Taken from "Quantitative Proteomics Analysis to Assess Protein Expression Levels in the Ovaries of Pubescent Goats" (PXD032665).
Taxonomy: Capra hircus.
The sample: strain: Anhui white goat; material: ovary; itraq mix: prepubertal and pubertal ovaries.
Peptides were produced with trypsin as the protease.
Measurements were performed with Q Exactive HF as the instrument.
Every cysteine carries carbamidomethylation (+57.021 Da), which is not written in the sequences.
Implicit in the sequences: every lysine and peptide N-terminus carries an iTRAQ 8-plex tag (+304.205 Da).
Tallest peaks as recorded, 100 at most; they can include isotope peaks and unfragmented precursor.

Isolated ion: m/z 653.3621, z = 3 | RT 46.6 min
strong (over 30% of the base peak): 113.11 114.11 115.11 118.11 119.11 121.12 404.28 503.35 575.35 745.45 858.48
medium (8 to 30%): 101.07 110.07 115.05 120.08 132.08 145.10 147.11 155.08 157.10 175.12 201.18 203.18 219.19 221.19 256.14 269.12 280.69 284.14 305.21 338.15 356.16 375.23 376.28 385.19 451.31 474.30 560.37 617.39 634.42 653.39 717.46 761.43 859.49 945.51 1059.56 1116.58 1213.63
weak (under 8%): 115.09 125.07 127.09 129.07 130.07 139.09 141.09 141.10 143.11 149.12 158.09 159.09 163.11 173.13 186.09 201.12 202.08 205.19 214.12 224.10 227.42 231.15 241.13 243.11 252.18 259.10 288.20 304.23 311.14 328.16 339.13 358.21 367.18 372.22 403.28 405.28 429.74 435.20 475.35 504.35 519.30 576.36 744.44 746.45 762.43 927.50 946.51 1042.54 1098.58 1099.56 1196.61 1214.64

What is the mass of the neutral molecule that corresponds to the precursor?
Evaluating 3 × (m/z − 1.00728) gives 1957.064 Da.

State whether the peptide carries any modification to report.
None.

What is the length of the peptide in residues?
It contains 16 residues.

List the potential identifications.
- VVGGQPGNSPWTVSLR - 99%

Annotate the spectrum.
175.12 is y1; 288.20 is y2; 375.23 is y3; 474.30 is y4; 575.35 is y5; 761.43 is y6; 858.48 is y7; 429.74 is y7++; 945.51 is y8; 1059.56 is y9; 1116.58 is y10; 1213.63 is y11; 404.28 is b1; 503.35 is b2; 560.37 is b3; 617.39 is b4; 745.45 is b5; 158.09 is y1-NH3; 358.21 is y3-NH3; 372.22 is y6-H2O++; 927.50 is y8-H2O; 1042.54 is y9-NH3; 1098.58 is y10-H2O; 1099.56 is y10-NH3; 1196.61 is y11-NH3; 376.28 is a1; 475.35 is a2; 717.46 is a5; 115.05 is internal GG; 127.09 is internal PG-CO; 155.08 is internal PG; 157.10 is internal VG; 173.13 is internal TV-CO; 186.09 is internal GQ; 201.12 is internal TV; 202.08 is internal NS; 214.12 is internal VGG; 243.11 is internal GGQ; 256.14 is internal PW-CO; 259.10 is internal GNS; 269.12 is internal PGN; 284.14 is internal PW; 356.16 is internal PGNS; 367.18 is internal PWT-H2O; 385.19 is internal PWT; 101.07 is Q immonium; 159.09 is W immonium; 305.21 is whole tag; 113.11 is reporter; 114.11 is reporter; 115.11 is reporter; 118.11 is reporter; 119.11 is reporter; 121.12 is reporter; 405.28 is b1 isotope; 504.35 is b2 isotope; 576.36 is y5 isotope; 746.45 is b5 isotope; 762.43 is y6 isotope; 859.49 is y7 isotope; 946.51 is y8 isotope

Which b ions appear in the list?
b1, b2, b3, b4 and b5.

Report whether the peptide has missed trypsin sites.
There are none.

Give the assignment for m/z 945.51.
You are looking at y8 at m/z 945.51, which corresponds to the last 8 residues (SPWTVSLR), charge 1+.

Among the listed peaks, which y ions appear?
y1, y2, y3, y4, y5, y6, y7, y8, y9, y10 and y11.